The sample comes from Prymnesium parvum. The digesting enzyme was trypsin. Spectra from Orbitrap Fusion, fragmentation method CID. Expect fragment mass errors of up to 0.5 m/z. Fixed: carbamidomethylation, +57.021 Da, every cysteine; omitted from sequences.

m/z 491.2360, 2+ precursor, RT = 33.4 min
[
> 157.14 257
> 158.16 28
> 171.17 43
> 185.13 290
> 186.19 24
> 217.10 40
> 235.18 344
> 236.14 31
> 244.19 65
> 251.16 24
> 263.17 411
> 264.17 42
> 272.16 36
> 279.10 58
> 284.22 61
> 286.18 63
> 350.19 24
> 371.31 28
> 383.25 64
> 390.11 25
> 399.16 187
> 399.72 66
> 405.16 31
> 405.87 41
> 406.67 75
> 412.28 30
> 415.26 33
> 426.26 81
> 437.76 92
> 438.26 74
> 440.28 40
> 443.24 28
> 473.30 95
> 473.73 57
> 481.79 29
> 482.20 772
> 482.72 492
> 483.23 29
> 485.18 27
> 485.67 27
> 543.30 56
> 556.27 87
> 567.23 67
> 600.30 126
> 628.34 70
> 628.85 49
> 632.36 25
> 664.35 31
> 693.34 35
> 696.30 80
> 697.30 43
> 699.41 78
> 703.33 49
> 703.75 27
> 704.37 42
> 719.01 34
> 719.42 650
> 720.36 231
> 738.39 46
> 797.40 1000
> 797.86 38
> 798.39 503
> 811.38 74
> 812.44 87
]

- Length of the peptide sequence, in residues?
  It contains 8 residues.

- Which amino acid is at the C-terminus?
  K, lysine.

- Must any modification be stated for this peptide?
  No, there is none to report.

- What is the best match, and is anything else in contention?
  AITECYPK
Probability correct: 0.95
Close rivals: -

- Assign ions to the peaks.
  [(157.14, "a2"), (185.13, "b2"), (244.19, "y2"), (286.18, "b3"), (399.16, "y6++"), (415.26, "b4"), (482.20, "precursor-H2O++"), (567.23, "y4"), (696.30, "y5"), (697.30, "y5 M+1"), (738.39, "b6"), (797.40, "y6")]

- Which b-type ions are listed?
  b2, b3, b4 and b6.

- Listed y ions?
  y2, y4, y5 and y6.

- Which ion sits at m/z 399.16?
  That's y6++ at m/z 399.16, in other words the last 6 residues (TECYPK), charge 2+.

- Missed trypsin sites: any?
  Missed sites: 0.